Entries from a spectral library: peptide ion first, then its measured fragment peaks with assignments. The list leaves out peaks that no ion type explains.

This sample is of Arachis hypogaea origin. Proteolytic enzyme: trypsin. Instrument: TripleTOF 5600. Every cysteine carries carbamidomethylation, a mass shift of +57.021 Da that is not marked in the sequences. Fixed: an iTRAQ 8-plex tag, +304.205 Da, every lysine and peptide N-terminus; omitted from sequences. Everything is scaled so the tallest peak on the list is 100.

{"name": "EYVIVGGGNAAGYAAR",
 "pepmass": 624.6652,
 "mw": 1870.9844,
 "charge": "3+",
 "mz": [136.076, 158.093, 172.073, 175.119, 193.096, 221.091, 229.130, 292.128, 305.212, 317.193, 406.258, 434.253, 480.256, 537.277, 569.313, 597.315, 608.317, 668.393, 679.345, 696.386, 809.466, 850.401, 907.445, 947.425, 964.457, 1063.511],
 "I": [31, 9, 5, 14, 5, 4, 6, 11, 4, 5, 6, 76, 6, 22, 24, 100, 24, 14, 8, 78, 34, 4, 9, 5, 54, 11],
 "annotation": ["immonium Y", "y1-NH3", "internal GN", "y1", "internal GY-CO", "internal GY", "y2-NH3", "internal AGY", "cleaved tag", "y3", "a1", "b1", "y4", "y5", "a2", "b2", "y6", "a3", "y7", "b3", "b4", "y9", "y10", "y11-NH3", "y11", "y12"]}
Match confidence: high, 99%

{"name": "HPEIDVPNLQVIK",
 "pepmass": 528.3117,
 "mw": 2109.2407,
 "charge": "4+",
 "mz": [110.073, 305.212, 334.686, 414.270, 442.268, 451.316, 455.210, 498.265, 564.396, 663.471, 896.474, 995.527, 1206.637],
 "I": [33, 35, 8, 30, 73, 100, 17, 12, 27, 20, 46, 13, 19],
 "annotation": ["immonium H", "cleaved tag", "b3++", "a1", "b1", "y1", "internal PEID", "b6++", "y2", "y3", "b5", "b6", "b8"]}
Match confidence: high, 99%

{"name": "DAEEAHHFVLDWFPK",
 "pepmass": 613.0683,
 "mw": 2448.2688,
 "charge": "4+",
 "mz": [110.073, 305.212, 420.247, 451.318, 548.372, 727.382, 749.348, 784.898, 820.390, 957.440, 1094.500, 1340.652, 1568.740],
 "I": [50, 38, 16, 100, 69, 13, 12, 12, 39, 26, 25, 22, 43],
 "annotation": ["immonium H", "cleaved tag", "b1", "y1", "y2", "b10++", "b4", "b11++", "b5", "b6", "b7", "b9", "b11"]}
Match confidence: high, 99%

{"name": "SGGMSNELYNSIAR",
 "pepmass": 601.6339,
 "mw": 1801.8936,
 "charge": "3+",
 "mz": [136.076, 158.092, 175.118, 392.246, 446.268, 449.272, 506.282, 542.298, 543.284, 560.314, 609.333, 637.327, 705.373, 706.346, 723.375, 820.383, 836.457, 838.410, 967.444, 1080.526],
 "I": [62, 8, 24, 19, 17, 11, 74, 6, 10, 37, 27, 25, 7, 16, 100, 7, 34, 10, 11, 7],
 "annotation": ["immonium Y", "y1-NH3", "y1", "b1", "y4", "b2", "b3", "y5-H2O", "y5-NH3", "y5", "a4", "b4", "y6-H2O", "y13++", "y6", "b6-H2O", "y7", "b6", "b7", "b8"]}
Match confidence: high, 99%